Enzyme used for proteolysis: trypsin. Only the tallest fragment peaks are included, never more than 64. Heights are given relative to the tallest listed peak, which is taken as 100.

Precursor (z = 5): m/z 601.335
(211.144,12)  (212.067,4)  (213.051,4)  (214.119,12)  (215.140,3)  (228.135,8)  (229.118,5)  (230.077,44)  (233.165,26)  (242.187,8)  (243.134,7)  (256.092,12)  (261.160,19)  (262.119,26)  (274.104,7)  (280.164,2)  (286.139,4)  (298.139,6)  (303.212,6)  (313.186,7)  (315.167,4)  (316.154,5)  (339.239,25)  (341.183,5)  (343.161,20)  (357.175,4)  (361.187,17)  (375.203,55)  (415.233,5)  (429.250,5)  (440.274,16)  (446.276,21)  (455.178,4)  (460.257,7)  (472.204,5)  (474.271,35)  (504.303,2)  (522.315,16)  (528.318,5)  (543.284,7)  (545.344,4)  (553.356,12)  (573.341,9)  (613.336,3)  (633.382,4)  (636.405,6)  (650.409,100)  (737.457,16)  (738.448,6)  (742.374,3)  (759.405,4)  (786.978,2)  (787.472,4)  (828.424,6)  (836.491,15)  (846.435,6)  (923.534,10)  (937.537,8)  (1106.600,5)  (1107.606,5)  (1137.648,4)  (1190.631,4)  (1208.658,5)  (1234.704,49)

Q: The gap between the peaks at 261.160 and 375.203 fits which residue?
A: Measured gap 114.043 versus residue mass 114.043: a match to asparagine (N).

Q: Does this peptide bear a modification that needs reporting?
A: No modification to report.

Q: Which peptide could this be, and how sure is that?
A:
- IFNVVGESIDNLEPLKPSLTWPIHRK (confident, 99%)

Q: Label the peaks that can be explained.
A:
- 211.14: int PL
- 214.12: int NV
- 215.14: int LT
- 228.14: int NL
- 229.12: int ID
- 230.08: int DN
- 233.17: a2
- 242.19: int LK
- 243.13: int LE
- 256.09: int GES-H2O
- 261.16: b2
- 262.12: int FN
- 274.10: int GES
- 286.14: int VGE
- 298.14: int SID-H2O
- 303.21: y2
- 313.19: y7+++
- 316.15: int SID
- 339.24: int PLK
- 343.16: int IDN
- 357.18: int NLE
- 361.19: int FNV
- 375.20: b3
- 440.27: y3
- 446.28: a4
- 460.26: int FNVV
- 472.20: int DNLE
- 474.27: b4
- 504.30: int PIHR
- 545.34: a5
- 553.36: y4
- 573.34: b5
- 613.34: b6-NH3
- 633.38: y5-NH3
- 636.41: int PLKPSL
- 650.41: y5
- 738.45: y12++
- 742.37: b7-NH3
- 759.41: b7
- 786.98: y13++
- 828.42: b8-H2O
- 836.49: y6
- 846.44: b8
- 937.54: y7
- 1137.65: y9
- 1234.70: y10

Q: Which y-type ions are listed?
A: y2, y3, y4, y5, y6, y7, y9, y10, y12 and y13.

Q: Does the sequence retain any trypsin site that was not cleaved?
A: 1 found, after R25.

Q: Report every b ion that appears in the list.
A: b2, b3, b4, b5, b7 and b8.

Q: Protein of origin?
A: ATP synthase subunit beta (atpD, P55988, Helicobacter pylori), residues 93 to 118.